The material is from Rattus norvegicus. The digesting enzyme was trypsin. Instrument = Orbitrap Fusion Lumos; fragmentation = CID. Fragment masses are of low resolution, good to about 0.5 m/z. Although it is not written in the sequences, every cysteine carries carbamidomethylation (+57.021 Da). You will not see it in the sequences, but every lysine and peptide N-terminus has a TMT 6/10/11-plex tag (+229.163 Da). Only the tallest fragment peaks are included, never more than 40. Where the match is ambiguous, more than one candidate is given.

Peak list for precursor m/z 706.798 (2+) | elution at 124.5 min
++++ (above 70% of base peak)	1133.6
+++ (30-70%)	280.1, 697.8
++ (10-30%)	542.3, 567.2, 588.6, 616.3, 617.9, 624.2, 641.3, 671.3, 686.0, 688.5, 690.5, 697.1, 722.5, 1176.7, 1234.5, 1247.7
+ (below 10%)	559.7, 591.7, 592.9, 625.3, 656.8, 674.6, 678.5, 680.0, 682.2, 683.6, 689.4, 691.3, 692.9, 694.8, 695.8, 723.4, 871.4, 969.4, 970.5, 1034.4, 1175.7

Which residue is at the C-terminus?
Cysteine (C)

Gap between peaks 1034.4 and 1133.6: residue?
The spacing comes out at 99.2. That corresponds to valine (V), residue mass 99.1.

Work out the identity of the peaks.
280.1 (y2), 542.3 (y4), 567.2 (a3), 671.3 (y5-H2O), 697.8 (parent-H2O²⁺), 871.4 (b5), 1034.4 (b6), 1133.6 (b7), 1234.5 (b8)

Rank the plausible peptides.
DYSEM(ox)YVTC
P(correct): 99%

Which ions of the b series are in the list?
b5, b6, b7 and b8.

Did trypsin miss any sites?
Zero missed sites.

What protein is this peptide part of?
Regucalcin (Rgn, Q03336), residues 254 to 262.

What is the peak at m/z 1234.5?
m/z 1234.5 represents b8, namely the first 8 residues (DYSEMYVT), charge 1+.